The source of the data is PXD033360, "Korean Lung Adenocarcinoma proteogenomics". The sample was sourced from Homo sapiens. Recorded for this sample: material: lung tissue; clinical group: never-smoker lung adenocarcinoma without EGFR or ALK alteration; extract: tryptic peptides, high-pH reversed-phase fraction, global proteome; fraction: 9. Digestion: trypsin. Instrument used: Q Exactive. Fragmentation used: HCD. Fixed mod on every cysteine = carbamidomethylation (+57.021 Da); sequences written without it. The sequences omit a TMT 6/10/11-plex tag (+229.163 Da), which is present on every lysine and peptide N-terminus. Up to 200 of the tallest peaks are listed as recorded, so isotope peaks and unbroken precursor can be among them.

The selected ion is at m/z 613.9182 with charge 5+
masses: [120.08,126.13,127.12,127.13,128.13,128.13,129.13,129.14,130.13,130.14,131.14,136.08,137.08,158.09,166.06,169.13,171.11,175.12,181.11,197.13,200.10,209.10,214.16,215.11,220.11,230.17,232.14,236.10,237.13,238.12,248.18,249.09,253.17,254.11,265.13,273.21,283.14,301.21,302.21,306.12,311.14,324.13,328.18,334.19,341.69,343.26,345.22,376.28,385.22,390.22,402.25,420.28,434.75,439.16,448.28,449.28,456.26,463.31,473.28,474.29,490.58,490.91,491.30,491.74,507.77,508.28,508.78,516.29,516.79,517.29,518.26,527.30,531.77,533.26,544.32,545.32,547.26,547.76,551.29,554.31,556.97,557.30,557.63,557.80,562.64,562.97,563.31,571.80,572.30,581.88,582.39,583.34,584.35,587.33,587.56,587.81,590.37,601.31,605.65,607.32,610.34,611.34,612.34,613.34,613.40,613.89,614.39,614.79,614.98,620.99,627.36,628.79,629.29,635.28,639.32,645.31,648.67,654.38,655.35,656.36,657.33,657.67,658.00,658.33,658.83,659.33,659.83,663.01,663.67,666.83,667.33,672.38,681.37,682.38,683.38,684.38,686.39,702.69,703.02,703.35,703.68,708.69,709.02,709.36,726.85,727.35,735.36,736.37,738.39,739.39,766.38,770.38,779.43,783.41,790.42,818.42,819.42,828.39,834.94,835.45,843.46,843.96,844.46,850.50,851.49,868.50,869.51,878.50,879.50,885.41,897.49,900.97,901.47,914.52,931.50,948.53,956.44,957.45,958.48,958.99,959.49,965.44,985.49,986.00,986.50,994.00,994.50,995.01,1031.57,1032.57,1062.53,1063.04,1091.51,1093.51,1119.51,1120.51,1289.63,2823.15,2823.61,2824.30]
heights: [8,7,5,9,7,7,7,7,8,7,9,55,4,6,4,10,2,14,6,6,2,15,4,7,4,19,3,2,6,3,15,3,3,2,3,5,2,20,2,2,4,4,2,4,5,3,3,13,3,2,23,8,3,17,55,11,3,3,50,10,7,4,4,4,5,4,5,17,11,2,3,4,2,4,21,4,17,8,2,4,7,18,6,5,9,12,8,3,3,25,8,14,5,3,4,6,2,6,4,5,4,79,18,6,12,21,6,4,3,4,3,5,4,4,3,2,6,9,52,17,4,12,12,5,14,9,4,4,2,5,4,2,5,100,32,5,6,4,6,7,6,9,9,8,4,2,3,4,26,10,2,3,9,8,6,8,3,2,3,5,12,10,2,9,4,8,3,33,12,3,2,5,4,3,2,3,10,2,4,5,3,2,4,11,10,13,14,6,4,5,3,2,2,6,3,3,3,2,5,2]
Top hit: AFYAPVHADDLREGAQYLM[Oxidation]QAAGLGR - strong
Modifications: oxidation on M19
Formula: C133[13C]4H210N37[15N]O40S
Monoisotopic mass: 3064.5392 Da
Share of listed intensity explained: 59%
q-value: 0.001
Protein match: Solute carrier family 12 member 2 (SLC12A2, P55011)
Location: 853-878
Measured neutral mass: 3064.555 Da
Order not fixed by the main ion series: H7-D9, L11-Q16, Y17-M19
Assignments:
- 175.12: y1
- 232.14: y2
- 345.22: y3
- 402.25: y4
- 473.28: y5
- 544.32: y6
- 672.38: y7
- 301.21: b1
- 448.28: b2
- 611.34: b3
- 682.38: b4
- 779.43: b5
- 878.50: b6
- 601.31: b9^2+
- 658.83: b10^2+
- 986.00: b16^2+
- 657.67: b16^3+
- 158.09: y1-NH3
- 215.11: y2-NH3
- 385.22: y4-NH3
- 456.26: y5-NH3
- 527.30: y6-NH3
- 655.35: y7-NH3
- 328.18: y7-NH3^2+
- 868.50: y9-CH4SO
- 1031.57: y10-CH4SO
- 639.32: y12-NH3^2+
- 273.21: a1
- 420.28: a2
- 583.34: a3
- 654.38: a4
- 850.50: a6
- 169.13: internal-PV-CO
- 171.11: internal-GL
- 181.11: internal-HA-CO
- 197.13: internal-PV
- 200.10: internal-AQ
- 209.10: internal-HA
- 237.13: internal-VH
- 324.13: internal-HAD
- 334.19: internal-PVH
- 439.16: internal-HADD
- 635.28: internal-PVHADD
- 120.08: F immonium
- 136.08: Y immonium
- 230.17: tag ion
- 126.13: reporter
- 127.12: reporter
- 127.13: reporter
- 128.13: reporter
- 128.13: reporter
- 129.13: reporter
- 129.14: reporter
- 130.13: reporter
- 130.14: reporter
- 131.14: reporter
- 137.08: Y immonium 13C
- 302.21: b1 13C
- 449.28: b2 13C
- 474.29: y5 13C
- 545.32: y6 13C
- 584.35: a3 13C
- 612.34: b3 13C
- 613.34: b3 13C2
- 656.36: y7-NH3 13C
- 658.00: b16^3+ 13C
- 658.33: b16^3+ 13C2
- 659.33: b10^2+ 13C
- 659.83: b10^2+ 13C2
- 683.38: b4 13C
- 684.38: b4 13C2
- 869.51: y9-CH4SO 13C
- 879.50: b6 13C
- 986.50: b16^2+ 13C
- 1032.57: y10-CH4SO 13C